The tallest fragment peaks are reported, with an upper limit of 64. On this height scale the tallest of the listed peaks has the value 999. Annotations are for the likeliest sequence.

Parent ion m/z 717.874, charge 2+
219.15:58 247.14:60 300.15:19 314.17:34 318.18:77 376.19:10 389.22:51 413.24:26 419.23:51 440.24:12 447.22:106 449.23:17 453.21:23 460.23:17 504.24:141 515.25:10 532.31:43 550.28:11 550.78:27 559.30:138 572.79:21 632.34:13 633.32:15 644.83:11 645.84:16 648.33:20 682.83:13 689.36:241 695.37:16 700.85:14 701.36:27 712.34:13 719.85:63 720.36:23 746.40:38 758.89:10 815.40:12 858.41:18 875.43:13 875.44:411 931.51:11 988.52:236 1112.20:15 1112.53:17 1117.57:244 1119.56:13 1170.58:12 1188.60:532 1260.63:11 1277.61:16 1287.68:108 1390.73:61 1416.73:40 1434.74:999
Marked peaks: y3+ +VDR (389.22), y4+ +D (504.24), y5+ +K(cam) (689.36), y6+ +W (875.43), y7+ +L (988.52), y8+ +E (1117.57), y8++ (559.30), y9+ +A (1188.60), y10+ +V (1287.68), b2+ +FV (247.14), b3+ +A (318.18), b4+ +E (447.22), b6+ +LW (746.40), b7+ +K(cam) (931.51), b10+ +DVD (1260.63), y6-NH3+ (858.41), y8-H2O++ (550.28), y9-H2O+ (1170.58), b8-NH3++ (515.25), a2+ (219.15), a4+ (419.23), precursor+ (1434.74), internal-VAE (300.15), internal-AEL (314.17), internal-VAEL (413.24)
Likeliest peptide: FVAELWK(cam)DVDR - 90%
Modified residues: carbamidomethylation on K7; Formula: C66H99N17O19; Theoretical neutral mass: 1433.7303 Da; Share of listed intensity explained: 76%; Cleavages seen: 9 of 10; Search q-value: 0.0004; Protein match: Myosin-10 (Myh10, Q61879); Taxon: Mus musculus; Order not shown by the fragments: V9-D10

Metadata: Source species: Mus musculus. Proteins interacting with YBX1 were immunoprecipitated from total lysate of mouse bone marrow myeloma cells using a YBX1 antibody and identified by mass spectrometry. Digestion enzyme: trypsin. For these measurements the instrument was Q Exactive HF and fragmentation was done by CID.